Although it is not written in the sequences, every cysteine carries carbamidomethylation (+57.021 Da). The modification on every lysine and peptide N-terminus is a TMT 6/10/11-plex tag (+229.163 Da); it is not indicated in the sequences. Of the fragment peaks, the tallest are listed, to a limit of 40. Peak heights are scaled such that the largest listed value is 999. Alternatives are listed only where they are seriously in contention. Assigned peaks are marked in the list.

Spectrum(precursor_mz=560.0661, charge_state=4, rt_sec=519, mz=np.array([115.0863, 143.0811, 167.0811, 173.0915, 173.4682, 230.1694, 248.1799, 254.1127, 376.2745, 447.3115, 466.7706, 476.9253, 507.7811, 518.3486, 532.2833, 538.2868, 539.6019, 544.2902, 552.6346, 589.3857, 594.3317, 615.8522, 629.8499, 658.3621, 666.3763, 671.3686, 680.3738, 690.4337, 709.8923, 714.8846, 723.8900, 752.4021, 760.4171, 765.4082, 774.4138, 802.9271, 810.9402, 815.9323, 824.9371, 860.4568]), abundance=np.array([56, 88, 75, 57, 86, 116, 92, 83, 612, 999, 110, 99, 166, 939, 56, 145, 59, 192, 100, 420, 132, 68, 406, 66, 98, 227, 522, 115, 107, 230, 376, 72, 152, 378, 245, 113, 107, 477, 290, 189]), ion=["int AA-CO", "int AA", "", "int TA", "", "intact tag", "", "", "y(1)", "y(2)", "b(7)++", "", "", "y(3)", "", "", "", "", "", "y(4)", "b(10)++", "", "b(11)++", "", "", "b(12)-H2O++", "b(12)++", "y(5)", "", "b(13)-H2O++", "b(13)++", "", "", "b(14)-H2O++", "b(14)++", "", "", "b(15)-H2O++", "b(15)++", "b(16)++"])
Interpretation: TTAATTRPGTATSTTAAAK
Reliability: near certain
Runners-up: n/a
Mods: only the fixed ones | Molecular formula: C88[13C]8H167N25[15N]2O33 | Calculated mass: 2236.2429 Da | Protein: Uncharacterized protein (CTHT_0043130, G0SAQ6) | Location: 190-208 | Taxon: Chaetomium thermophilum | Residues the ladder does not order: T1-R7, P8-T10

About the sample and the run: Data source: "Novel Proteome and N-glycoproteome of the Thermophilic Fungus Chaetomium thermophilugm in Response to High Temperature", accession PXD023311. The biological source of the sample is Thermochaetoides thermophila. Recorded for this sample: strain: CGMCC 3.17990; material: mycelium; medium: CCM medium; time: 3 days growth; temperature: 30, 50 and 55 °C mixed in one TMT set; fraction: 4. The protease used was trypsin. The spectra come from Q Exactive Plus, and fragmentation was by HCD.